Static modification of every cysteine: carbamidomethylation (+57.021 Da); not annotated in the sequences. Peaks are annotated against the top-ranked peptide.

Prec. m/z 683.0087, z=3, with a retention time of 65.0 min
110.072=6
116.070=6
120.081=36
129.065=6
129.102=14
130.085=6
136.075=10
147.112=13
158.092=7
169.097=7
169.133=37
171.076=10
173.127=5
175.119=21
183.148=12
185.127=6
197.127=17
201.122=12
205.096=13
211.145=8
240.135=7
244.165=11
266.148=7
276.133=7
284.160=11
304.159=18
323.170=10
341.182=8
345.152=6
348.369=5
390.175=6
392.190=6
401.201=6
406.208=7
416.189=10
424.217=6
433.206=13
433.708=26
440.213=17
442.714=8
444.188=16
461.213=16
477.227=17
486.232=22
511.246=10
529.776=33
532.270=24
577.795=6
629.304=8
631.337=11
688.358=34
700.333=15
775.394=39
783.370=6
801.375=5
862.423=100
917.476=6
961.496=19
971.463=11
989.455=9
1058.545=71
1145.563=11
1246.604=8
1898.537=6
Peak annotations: 120.081 immonium F; 129.065 internal-GA; 158.092 y1-NH3; 169.097 internal-AP; 169.133 internal-PV-CO; 175.119 y1; 197.127 internal-PV; 205.096 b2; 240.135 internal-APA; 266.148 internal-SPV-H2O; 276.133 b3; 284.160 internal-SPV; 304.159 y2; 341.182 internal-PAAT; 390.175 b4; 433.206 y3; 444.188 b5-NH3; 461.213 b5; 529.776 y10 2+; 532.270 y4; 629.304 b7; 631.337 y5; 688.358 y6; 700.333 b8; 775.394 y7; 783.370 b9-H2O; 801.375 b9; 862.423 y8; 961.496 y9; 971.463 b11-H2O; 989.455 b11; 1058.545 y10; 1145.563 y11; 1246.604 y12
Suggested sequence: FGANAPAATTSPVSSGVVEER
Confidence: confident, 99%
Modifications: none | Elemental formula: C87H139N25O32 | Cleavages seen: 18 of 20 | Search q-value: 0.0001 | Source protein: Uncharacterized protein (AXG93_815s1060, A0A176W1T2) | Residues: 765-785 | Species: Marchantia polymorpha | Observed mass: 2046.004 Da | Stretches of unproven order: F1-G2, P6-A7

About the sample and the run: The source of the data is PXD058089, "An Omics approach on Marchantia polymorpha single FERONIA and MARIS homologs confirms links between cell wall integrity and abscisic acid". Material from Marchantia polymorpha was analysed. The sample: run type: fraction series; material: thallus with rhizoids; pooled conditions: Tak-1, Tak-2, Mpfer-1, Mpmri-1; extract: strong cation exchange fractionation; fraction: SCX fraction 6. Proteolytic enzyme: trypsin. Tandem mass spectra were obtained on Q Exactive Plus by means of HCD fragmentation.